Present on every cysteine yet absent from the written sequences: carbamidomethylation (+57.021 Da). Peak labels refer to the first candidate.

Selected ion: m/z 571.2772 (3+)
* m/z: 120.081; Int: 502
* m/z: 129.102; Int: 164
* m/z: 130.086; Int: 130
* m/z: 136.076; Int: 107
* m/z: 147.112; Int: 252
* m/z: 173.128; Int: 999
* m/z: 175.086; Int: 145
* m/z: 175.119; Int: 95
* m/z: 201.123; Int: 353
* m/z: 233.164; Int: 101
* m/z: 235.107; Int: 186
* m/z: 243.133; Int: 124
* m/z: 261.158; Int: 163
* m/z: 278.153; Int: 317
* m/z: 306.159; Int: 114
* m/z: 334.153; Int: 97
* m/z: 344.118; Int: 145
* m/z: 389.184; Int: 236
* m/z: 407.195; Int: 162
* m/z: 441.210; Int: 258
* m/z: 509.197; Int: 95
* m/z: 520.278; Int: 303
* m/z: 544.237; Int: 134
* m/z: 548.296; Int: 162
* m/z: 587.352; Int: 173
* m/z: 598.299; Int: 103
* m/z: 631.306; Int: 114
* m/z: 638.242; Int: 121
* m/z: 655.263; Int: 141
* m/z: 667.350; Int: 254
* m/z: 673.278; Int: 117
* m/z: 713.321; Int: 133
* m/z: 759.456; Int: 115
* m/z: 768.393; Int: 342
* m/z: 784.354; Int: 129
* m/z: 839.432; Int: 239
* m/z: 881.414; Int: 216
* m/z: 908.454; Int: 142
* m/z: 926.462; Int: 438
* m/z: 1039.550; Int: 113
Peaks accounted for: 173.128 a2, 120.081 imm F, 926.462 y8, 201.123 b2, 768.393 y6, 278.153 y2, 520.278 y4, 667.350 y5, 147.112 y1, 839.432 y7, 389.184 y3-H2O, 129.102 y1-H2O, 261.158 internal-FL, 407.195 y3, 344.118 internal-GGND, 908.454 y8-H2O, 655.263 b7-H2O, 544.237 b6, 130.086 y1-NH3, 243.133 internal-EL, 673.278 b7, 1039.550 y9, 233.164 internal-FL-CO
Matches:
1. SLGGNDELSATFLEMK, 0.99
Modified residues: none | Calculated monoisotopic mass: 1710.8135 Da | Matched intensity: 71% | Stretches of unproven order: S1-L2, G3-D6

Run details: The sample comes from Homo sapiens. Conditions of this sample: strain: K562; treatment: none (nuclear proteome); extract: nuclear extract, FASP digest; method: label-free, SAX fractionation; fraction: SAX pH 3. Fragmented using HCD.